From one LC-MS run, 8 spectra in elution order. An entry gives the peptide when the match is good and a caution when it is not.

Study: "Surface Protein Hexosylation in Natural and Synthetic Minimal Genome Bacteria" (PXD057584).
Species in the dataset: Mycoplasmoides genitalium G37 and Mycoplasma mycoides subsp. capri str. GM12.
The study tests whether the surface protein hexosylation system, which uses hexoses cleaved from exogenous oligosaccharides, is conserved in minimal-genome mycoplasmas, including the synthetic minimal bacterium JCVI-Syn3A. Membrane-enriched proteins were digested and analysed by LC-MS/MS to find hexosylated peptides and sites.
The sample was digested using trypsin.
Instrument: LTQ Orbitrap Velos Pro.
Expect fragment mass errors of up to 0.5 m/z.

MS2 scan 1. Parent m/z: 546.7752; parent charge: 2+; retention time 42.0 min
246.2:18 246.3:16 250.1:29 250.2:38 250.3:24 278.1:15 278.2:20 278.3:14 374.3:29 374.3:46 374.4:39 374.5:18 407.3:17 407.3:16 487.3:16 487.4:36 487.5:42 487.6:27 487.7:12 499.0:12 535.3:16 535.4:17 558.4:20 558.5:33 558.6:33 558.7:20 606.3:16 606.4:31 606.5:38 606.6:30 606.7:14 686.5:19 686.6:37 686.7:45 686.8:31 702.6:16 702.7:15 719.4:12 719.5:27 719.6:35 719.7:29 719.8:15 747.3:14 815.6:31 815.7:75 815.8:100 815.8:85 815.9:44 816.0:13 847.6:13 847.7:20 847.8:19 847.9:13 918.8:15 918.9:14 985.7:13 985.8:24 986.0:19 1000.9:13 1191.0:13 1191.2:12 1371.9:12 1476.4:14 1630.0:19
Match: [Carbamidomethyl]-GYEQALQAR
Assignment confidence: 35%
Next best: other (prob. 65%)
Peaks accounted for: 815.8 y7 | 374.3 y3 | 686.7 y6 | 487.5 y4 | 606.5 b5 | 250.2 a2 | 719.6 b6 | 558.6 y5 | 278.2 b2 | 847.7 b7 | 246.2 y2 | 407.3 b3 | 535.4 b4 | 702.6 b6-NH3 | 918.8 b8

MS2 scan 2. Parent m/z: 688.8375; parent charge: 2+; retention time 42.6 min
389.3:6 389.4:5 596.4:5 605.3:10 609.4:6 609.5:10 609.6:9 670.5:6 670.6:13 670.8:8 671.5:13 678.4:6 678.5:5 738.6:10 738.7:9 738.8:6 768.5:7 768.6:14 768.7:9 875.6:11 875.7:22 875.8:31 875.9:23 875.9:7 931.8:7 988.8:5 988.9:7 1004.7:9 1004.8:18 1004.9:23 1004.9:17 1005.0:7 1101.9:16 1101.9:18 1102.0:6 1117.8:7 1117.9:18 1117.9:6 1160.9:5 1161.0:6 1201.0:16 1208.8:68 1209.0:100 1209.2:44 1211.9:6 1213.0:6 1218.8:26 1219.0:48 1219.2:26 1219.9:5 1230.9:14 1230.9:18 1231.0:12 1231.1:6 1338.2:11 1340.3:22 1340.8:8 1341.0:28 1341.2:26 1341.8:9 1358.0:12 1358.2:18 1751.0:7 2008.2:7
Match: SATLEHEGYLEK
Assignment confidence: 90%
Formula: C60H93N15O22; Termini: one end was not made by the enzyme
Peaks accounted for: 1219.0 y10 | 875.8 y7 | 1004.9 y8 | 1101.9 b10 | 1230.9 b11 | 1117.9 y9 | 1201.0 y10-H2O | 768.6 b7 | 738.6 y6 | 609.5 y5 | 988.9 b9 | 389.3 y3

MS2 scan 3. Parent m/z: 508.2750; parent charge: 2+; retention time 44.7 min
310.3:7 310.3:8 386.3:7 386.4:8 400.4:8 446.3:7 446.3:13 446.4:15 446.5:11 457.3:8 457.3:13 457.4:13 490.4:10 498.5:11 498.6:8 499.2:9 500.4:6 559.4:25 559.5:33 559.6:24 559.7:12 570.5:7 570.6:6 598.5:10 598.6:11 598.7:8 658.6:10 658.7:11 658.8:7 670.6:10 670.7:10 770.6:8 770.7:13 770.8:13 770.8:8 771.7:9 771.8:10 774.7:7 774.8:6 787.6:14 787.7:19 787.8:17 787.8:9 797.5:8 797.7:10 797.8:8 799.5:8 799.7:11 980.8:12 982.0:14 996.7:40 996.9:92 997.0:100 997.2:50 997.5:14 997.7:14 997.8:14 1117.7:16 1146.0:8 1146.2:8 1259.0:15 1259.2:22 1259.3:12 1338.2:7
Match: IDEVIEAAR
Assignment confidence: 75%
Next best: other (prob. 25%)
Peaks accounted for: 559.5 y5 | 787.7 y7 | 446.4 y4 | 457.3 b4 | 658.7 y6 | 770.6 b7 | 570.5 b5

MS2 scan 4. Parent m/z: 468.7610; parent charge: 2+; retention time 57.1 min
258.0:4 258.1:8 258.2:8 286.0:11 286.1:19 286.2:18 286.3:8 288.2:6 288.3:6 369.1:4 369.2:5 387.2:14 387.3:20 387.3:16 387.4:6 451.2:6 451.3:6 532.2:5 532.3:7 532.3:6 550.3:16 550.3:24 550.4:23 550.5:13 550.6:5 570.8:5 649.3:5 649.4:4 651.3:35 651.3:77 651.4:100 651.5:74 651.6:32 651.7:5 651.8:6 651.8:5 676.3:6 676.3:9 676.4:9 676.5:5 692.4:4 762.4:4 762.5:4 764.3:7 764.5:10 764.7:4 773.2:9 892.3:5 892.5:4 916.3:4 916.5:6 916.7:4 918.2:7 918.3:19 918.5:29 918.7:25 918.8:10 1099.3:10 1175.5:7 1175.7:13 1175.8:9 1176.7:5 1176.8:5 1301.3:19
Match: DGITYVIR
Assignment confidence: 99%
Formula: C42H69N11O13; Termini: one end was not made by the enzyme
Peaks accounted for: 651.4 y5 | 550.4 y4 | 286.1 b3 | 387.3 y3 | 764.5 y6 | 258.1 a3 | 532.3 b5-H2O | 288.3 y2 | 649.3 b6 | 762.4 b7

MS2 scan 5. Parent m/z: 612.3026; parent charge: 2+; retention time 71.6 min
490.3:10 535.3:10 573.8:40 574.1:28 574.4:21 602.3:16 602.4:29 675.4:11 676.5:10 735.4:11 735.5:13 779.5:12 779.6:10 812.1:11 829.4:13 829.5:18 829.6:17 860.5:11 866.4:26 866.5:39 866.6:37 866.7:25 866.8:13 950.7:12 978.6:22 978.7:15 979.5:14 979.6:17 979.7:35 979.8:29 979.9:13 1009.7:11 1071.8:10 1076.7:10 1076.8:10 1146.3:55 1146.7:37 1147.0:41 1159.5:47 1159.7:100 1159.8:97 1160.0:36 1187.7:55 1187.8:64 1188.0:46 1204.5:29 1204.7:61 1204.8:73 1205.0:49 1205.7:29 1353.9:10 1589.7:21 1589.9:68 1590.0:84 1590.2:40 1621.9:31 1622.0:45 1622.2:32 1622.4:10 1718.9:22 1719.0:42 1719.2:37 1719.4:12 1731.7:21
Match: M[Oxidation]PLSNELFEK
Assignment confidence: 55%
Next best: other (prob. 45%)
Peaks accounted for: 866.5 y7 | 979.7 y8 | 779.5 y6 | 1076.7 y9 | 490.3 y8^2

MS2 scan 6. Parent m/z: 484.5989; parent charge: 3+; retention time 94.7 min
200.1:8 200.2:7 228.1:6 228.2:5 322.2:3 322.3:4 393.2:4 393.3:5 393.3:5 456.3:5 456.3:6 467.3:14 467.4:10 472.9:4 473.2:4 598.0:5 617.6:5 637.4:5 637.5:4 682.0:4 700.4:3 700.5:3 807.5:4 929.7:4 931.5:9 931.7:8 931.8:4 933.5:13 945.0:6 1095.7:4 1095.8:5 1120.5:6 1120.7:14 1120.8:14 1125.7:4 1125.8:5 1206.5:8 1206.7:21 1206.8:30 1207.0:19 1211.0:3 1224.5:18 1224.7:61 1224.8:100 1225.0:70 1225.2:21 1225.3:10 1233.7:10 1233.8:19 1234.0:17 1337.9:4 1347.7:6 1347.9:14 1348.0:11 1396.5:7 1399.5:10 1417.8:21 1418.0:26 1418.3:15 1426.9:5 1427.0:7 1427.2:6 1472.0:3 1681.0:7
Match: not identified

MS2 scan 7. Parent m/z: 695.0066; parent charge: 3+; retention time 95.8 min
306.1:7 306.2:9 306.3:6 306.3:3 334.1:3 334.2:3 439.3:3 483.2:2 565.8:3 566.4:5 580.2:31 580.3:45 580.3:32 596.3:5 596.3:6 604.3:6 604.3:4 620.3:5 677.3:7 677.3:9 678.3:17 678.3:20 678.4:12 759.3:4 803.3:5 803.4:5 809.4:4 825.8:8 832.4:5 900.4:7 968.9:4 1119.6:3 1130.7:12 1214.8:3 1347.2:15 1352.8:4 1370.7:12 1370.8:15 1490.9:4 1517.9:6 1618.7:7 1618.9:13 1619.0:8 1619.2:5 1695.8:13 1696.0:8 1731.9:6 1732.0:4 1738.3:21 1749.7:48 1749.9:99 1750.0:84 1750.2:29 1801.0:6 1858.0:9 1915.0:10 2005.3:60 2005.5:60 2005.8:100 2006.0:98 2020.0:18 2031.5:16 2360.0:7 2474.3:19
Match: [Carbamidomethyl]-YIMTDKDWEQVDELIK
Assignment confidence: 40%
Next best: other (prob. 60%)
Peaks accounted for: 1749.9 y14 | 580.3 y9^2 | 1618.9 y13 | 306.2 a2 | 1517.9 y12 | 1731.9 y14-H2O | 620.3 b9^2 | 566.4 b4 | 968.9 b15^2 | 759.3 y12^2 | 809.4 b6 | 334.2 b2

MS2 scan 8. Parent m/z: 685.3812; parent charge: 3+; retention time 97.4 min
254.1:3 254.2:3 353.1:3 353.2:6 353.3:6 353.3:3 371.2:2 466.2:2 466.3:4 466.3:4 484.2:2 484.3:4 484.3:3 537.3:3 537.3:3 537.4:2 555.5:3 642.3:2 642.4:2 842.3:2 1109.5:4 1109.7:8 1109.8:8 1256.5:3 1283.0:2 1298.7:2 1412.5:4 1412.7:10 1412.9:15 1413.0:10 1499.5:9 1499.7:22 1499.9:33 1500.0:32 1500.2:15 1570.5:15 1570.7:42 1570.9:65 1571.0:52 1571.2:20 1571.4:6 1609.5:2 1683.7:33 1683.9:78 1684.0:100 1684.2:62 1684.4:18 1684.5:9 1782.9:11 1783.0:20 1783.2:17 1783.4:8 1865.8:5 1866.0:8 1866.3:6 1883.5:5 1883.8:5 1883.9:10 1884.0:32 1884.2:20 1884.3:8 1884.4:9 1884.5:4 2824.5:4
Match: GITVIASNPVDVITHVYQK
Assignment confidence: 90%
Formula: C93H152N24O28; Termini: one end was not made by the enzyme
Peaks accounted for: 1684.0 y15 | 1570.9 y14 | 1499.9 y13 | 1884.0 y17 | 1783.0 y16 | 1412.9 y12 | 1866.0 y17-H2O | 353.2 b4-H2O | 484.3 b5 | 466.3 b5-H2O | 555.5 b6 | 254.2 b3-H2O | 642.3 b7 | 371.2 b4 | 1298.7 y11